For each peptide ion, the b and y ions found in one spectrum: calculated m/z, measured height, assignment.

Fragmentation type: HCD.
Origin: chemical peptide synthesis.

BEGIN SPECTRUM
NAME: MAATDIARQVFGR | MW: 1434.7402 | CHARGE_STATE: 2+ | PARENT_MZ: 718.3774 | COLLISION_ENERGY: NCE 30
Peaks
- 175.119	2000 y1
- 203.085	1500 b2
- 232.140	700 y2
- 274.122	1400 b3
- 379.209	900 y3
- 417.241	600 y7^2+
- 473.783	10000 y8^2+
- 490.197	800 b5
- 531.296	1000 y9^2+
- 606.336	800 y5
- 617.339	600 y11^2+
- 652.857	500 y12^2+
- 958.477	500 b9
- 1057.546	1000 b10
- 1204.614	500 b11
- 1261.636	1300 b12
END SPECTRUM

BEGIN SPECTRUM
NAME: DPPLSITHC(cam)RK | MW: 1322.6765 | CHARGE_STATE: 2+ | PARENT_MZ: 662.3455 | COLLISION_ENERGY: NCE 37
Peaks
- 147.113	2700 y1
- 213.087	3601 b2
- 310.140	1000 b3
- 463.245	600 y3
- 507.779	1000 y8^2+
- 556.306	3601 y9^2+
- 600.303	900 y4
- 604.832	7300 y10^2+
- 701.351	3201 y5
- 814.435	1100 y6
- 901.467	6699 y7
- 1014.551	3701 y8
- 1111.604	10000 y9
END SPECTRUM

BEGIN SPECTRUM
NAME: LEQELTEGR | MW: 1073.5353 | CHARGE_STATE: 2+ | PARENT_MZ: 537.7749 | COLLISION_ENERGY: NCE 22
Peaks
- 175.119	200 y1
- 232.140	1700 y2
- 243.134	7798 b2
- 288.161	200 y5^2+
- 361.183	2000 y3
- 371.193	2800 b3
- 416.712	9199 y7^2+
- 462.231	5898 y4
- 481.233	1600 y8^2+
- 500.235	2200 b4
- 575.315	3899 y5
- 613.319	1500 b5
- 704.357	5200 y6
- 714.367	500 b6
- 832.416	10000 y7
- 843.409	300 b7
- 961.458	1200 y8
END SPECTRUM

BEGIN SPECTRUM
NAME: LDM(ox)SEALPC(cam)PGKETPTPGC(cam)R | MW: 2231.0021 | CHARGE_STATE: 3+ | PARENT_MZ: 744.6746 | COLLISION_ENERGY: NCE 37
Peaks
- 175.119	2000 y1
- 229.118	2300 b2
- 376.154	1600 b3
- 489.224	4199 y4
- 523.258	500 y9^2+
- 551.769	600 y10^2+
- 590.271	600 y5
- 600.296	4399 y11^2+
- 663.265	400 b6
- 680.311	1300 y12^2+
- 687.324	8799 y6
- 728.837	3999 y13^2+
- 776.349	400 b7
- 788.372	4299 y7
- 873.402	600 b8
- 885.419	400 y16^2+
- 917.415	4900 y8
- 1045.510	1000 y9
- 1102.531	2000 y10
- 1199.584	10000 y11
- 1359.614	1000 y12
- 1456.667	4500 y13
END SPECTRUM

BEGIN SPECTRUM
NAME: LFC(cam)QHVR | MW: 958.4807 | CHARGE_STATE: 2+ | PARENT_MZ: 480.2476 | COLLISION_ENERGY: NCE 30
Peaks
- 175.119	1600 y1
- 261.160	1100 b2
- 274.187	1200 y2
- 350.171	3000 y5^2+
- 411.246	1801 y3
- 421.190	400 b3
- 423.706	4800 y6^2+
- 539.305	2800 y4
- 686.308	200 b5
- 699.336	10000 y5
- 785.376	200 b6
- 846.404	2600 y6
END SPECTRUM

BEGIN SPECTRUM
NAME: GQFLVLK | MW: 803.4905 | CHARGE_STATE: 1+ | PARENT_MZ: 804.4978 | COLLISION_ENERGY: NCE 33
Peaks
- 147.113	900 y1
- 186.087	3999 b2
- 260.197	1801 y2
- 333.156	10000 b3
- 359.265	2000 y3
- 446.240	5298 b4
- 472.349	1000 y4
- 545.308	2500 b5
- 619.418	900 y5
- 658.392	400 b6
END SPECTRUM

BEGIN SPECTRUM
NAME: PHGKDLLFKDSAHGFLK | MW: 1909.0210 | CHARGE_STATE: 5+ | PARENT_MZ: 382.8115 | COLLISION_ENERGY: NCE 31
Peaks
- 147.113	8101 y1
- 201.120	4700 y5^3+
- 204.136	500 y3^2+
- 210.621	800 b4^2+
- 232.647	200 y4^2+
- 235.119	10000 b2
- 260.197	5098 y2
- 268.135	1899 b5^2+
- 292.140	1100 b3
- 301.176	3301 y5^2+
- 324.677	2300 b6^2+
- 334.850	300 y9^3+
- 336.695	1600 y6^2+
- 346.203	100 b9^3+
- 380.211	2700 y7^2+
- 381.219	1700 b7^2+
- 383.873	1600 y10^3+
- 384.545	800 b10^3+
- 407.265	1200 y3
- 421.568	800 y11^3+
- 437.235	200 b12^3+
- 437.725	4299 y8^2+
- 454.753	400 b8^2+
- 459.263	400 y12^3+
- 464.287	7202 y4
- 482.921	500 b13^3+
- 501.772	3899 y9^2+
- 501.928	900 b14^3+
- 535.262	1400 b5
- 559.310	200 y15^3+
- 575.306	2400 y10^2+
- 576.314	900 b10^2+
- 601.346	3101 y5
- 631.848	600 y11^2+
- 648.346	1400 b6
- 655.349	300 b12^2+
- 672.383	1000 y6
- 745.904	200 y13^2+
- 759.415	1500 y7
- 761.430	900 b7
- 874.442	2800 y8
- 1002.537	400 y9
- 1149.605	200 y10
END SPECTRUM

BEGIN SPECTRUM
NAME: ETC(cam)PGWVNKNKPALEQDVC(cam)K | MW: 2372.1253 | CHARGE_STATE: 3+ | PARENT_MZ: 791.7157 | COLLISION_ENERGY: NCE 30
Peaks
- 147.113	789 y1
- 307.143	1842 y2
- 391.128	789 b3
- 406.212	1316 y3
- 530.261	2368 y9^2+
- 594.308	526 y10^2+
- 649.297	526 y5
- 772.398	1578 y13^2+
- 778.340	789 y6
- 821.933	1053 y14^2+
- 891.424	789 y7
- 914.972	526 y15^2+
- 943.483	1053 y16^2+
- 962.461	789 y8
- 984.468	526 b17^2+
- 992.009	10000 y17^2+
- 1059.514	5791 y9
- 1072.025	1578 y18^2+
- 1314.626	526 b11
END SPECTRUM

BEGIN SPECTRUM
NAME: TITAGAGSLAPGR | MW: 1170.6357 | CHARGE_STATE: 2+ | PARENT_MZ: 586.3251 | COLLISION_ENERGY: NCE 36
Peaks
- 175.119	900 y1
- 215.139	5200 b2
- 232.140	200 y2
- 316.187	1400 b3
- 329.193	4099 y3
- 387.224	200 b4
- 400.230	2800 y4
- 444.245	200 b5
- 479.259	200 y11^2+
- 513.314	1600 y5
- 600.346	1801 y6
- 657.368	6499 y7
- 728.405	2700 y8
- 785.426	9600 y9
- 856.464	4900 y10
- 940.510	200 b11
- 957.511	10000 y11
END SPECTRUM

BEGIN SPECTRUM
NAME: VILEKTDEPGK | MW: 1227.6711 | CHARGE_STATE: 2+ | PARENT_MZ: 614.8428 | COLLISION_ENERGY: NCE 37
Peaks
- 147.113	1600 y1
- 204.134	2300 y2
- 213.160	7798 b2
- 301.187	10000 y3
- 326.244	1100 b3
- 387.703	900 y7^2+
- 430.230	1600 y4
- 452.225	400 y8^2+
- 455.286	400 b4
- 508.767	1801 y9^2+
- 545.257	1200 y5
- 565.309	900 y10^2+
- 646.304	3601 y6
- 684.429	200 b6
- 774.399	3401 y7
- 799.456	300 b7
- 903.442	3101 y8
- 928.499	400 b8
- 1016.526	4299 y9
- 1129.610	300 y10
END SPECTRUM

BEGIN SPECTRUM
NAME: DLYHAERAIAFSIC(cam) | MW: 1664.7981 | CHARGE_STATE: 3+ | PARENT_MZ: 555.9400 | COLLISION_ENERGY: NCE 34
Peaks
- 179.048	10000 y1
- 229.118	300 b2
- 292.133	400 y2
- 443.214	300 b7^2+
- 478.733	1500 b8^2+
- 529.241	300 b4
- 535.275	1600 b9^2+
- 570.793	3101 b10^2+
- 600.278	100 b5
- 644.328	1100 b11^2+
- 687.844	1200 b12^2+
- 956.458	200 b8
- 1069.542	100 b9
- 1140.580	300 b10
END SPECTRUM

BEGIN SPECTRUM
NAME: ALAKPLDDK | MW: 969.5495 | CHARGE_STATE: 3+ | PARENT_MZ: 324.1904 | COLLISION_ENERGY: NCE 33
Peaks
- 147.113	3899 y1
- 185.128	1200 b2
- 262.140	8701 y2
- 294.155	1000 y5^2+
- 358.203	400 y6^2+
- 377.167	10000 y3
- 490.251	3201 y4
- 587.304	8599 y5
- 715.398	400 y6
- 786.436	300 y7
END SPECTRUM

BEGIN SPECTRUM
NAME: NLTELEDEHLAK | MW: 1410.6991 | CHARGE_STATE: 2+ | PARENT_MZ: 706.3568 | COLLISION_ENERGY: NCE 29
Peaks
- 147.113	1100 y1
- 218.150	1801 y2
- 228.134	7500 b2
- 329.182	2200 b3
- 331.234	1100 y3
- 458.225	1100 b4
- 468.293	1700 y4
- 477.748	700 y8^2+
- 542.269	300 y9^2+
- 571.309	500 b5
- 592.793	3501 y10^2+
- 597.336	1700 y5
- 597.786	100 b10^2+
- 649.335	900 y11^2+
- 700.351	400 b6
- 712.362	2600 y6
- 815.378	500 b7
- 841.405	4700 y7
- 954.489	5200 y8
- 1081.480	400 b9
- 1083.532	4800 y9
- 1184.579	10000 y10
- 1194.564	500 b10
- 1265.601	400 b11
END SPECTRUM